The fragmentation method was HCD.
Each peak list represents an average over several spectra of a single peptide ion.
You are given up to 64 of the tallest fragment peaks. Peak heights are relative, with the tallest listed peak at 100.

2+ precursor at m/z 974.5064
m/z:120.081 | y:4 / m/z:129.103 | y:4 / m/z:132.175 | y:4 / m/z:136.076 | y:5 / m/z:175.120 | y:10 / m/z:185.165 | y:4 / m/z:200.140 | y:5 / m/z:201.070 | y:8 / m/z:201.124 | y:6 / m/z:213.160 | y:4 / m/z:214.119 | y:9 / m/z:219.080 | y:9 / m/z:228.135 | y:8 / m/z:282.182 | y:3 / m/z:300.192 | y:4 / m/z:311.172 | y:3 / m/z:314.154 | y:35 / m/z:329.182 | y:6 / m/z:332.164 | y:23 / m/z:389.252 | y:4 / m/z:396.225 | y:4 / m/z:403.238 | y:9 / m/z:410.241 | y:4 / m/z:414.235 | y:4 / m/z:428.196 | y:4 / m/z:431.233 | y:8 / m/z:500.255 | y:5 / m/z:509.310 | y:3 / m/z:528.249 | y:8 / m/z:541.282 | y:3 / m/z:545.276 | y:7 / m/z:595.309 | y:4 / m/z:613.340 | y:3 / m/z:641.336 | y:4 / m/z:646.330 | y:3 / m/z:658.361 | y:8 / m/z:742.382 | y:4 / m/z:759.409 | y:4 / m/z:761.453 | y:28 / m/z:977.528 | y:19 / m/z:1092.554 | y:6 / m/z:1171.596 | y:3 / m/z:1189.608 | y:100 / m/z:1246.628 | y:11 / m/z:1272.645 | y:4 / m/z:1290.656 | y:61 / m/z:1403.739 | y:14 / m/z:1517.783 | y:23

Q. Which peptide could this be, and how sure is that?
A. MSLVNITPDTDGTTLTLR (99%)

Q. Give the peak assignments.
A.
y1+	175.120
int. LV-CO	185.165
int. NI-CO	200.140
b2-H2O+	201.070
int. SL	201.124
int. LV	213.160
int. VN	214.119
b2+	219.080
int. NI	228.135
int. SLV-H2O	282.182
int. SLV	300.192
int. NIT-H2O	311.172
b3-H2O+	314.154
int. NIT	329.182
b3+	332.164
y3+	389.252
a4+	403.238
int. SLVN	414.235
b4+	431.233
b5-NH3+	528.249
b5+	545.276
y11++	595.309
b6-NH3+	641.336
b6+	658.361
b7-NH3+	742.382
b7+	759.409
y7+	761.453
y9+	977.528
y10+	1092.554
y11-H2O+	1171.596
y11+	1189.608
y12-H2O+	1272.645
y12+	1290.656
y13+	1403.739
y14+	1517.783

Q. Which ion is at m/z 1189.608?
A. The identity of the m/z 1189.608 peak is y11+: the last 11 residues (PDTDGTTLTLR), charge 1+.